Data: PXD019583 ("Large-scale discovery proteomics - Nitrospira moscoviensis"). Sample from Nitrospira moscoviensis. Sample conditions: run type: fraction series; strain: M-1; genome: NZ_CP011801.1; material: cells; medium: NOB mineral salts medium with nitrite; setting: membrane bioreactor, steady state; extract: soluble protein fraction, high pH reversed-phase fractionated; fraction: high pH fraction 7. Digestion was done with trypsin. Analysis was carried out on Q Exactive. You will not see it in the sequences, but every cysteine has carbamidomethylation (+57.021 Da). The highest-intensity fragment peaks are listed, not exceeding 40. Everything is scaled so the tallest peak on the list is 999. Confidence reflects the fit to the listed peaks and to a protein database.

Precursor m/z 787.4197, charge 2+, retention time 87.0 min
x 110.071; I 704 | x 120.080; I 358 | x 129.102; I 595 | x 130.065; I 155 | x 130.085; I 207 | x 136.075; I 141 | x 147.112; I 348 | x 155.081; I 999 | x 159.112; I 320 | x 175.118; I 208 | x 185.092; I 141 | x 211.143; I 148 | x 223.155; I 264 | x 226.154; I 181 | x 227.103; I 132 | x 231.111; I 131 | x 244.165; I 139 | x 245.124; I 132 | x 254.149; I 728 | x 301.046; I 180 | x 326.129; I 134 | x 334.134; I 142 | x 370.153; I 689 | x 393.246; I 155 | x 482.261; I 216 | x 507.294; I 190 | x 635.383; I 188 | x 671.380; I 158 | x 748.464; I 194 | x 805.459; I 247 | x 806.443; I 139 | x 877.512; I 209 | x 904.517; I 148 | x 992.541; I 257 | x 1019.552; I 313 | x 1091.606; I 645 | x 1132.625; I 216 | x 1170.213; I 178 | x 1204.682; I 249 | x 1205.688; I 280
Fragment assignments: 175.118 (y(1) +R), 635.383 (y(5)), 748.464 (y(6) +L), 877.512 (y(7) +E), 992.541 (y(8) +D), 1091.606 (y(9) +V), 1204.682 (y(10) +I), 671.380 (y(11)++ +H), 370.153 (b(3) +MTH), 245.124 (y(2)-NH3), 110.071 (imm(H)), 120.080 (imm(F)), 1205.688 (y(10) 13C)
ID: MTHIVDELLFLSR (0.99)
Mods: none
Calculated monoisotopic mass: 1572.8334 Da
Order taken from the database: M1-T2, L9-S12